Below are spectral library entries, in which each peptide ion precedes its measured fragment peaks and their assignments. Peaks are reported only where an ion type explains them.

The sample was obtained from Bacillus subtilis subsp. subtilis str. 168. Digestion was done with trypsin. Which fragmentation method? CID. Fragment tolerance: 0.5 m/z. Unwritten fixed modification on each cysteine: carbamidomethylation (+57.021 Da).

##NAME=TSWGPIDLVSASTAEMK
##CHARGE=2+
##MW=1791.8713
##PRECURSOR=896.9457
mz	Intensity	Ion
824.39	1.000	y8
802.94	0.919	y15^2+
666.45	0.618	y6
1151.69	0.537	y11
1361.92	0.414	y13
1418.86	0.385	y14
825.57	0.370	y8 13C
923.63	0.369	y9
737.51	0.294	y7
1419.91	0.253	y14 13C
1362.96	0.237	y13 13C
852.52	0.219	b8-18
969.64	0.196	b9
710.04	0.195	y14^2+
1152.71	0.191	y11 13C
924.63	0.185	y9 13C
806.48	0.140	y8-18
576.40	0.129	y11^2+
Assignment confidence: confident, 99%

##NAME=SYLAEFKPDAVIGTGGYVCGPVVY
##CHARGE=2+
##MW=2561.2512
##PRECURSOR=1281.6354
mz	Intensity	Ion
1228.72	1.000	y12
1334.86	0.965	b12
1341.83	0.797	y13
1869.18	0.782	b18
1221.71	0.521	b11
1191.16	0.481	b23^2+
1723.95	0.470	y17
1182.22	0.372	b23-18^2+
1070.68	0.269	y10
1770.06	0.251	b17
1492.84	0.222	b14
694.43	0.204	y6
1051.62	0.190	b9
1511.99	0.189	y15
1851.02	0.181	b18-18
1999.15	0.160	y19
793.54	0.156	y7
1141.72	0.119	b22^2+
1391.93	0.114	b13
1343.00	0.110	y13 13C
711.50	0.094	b6
1043.78	0.090	b20^2+
Assignment confidence: confident, 99%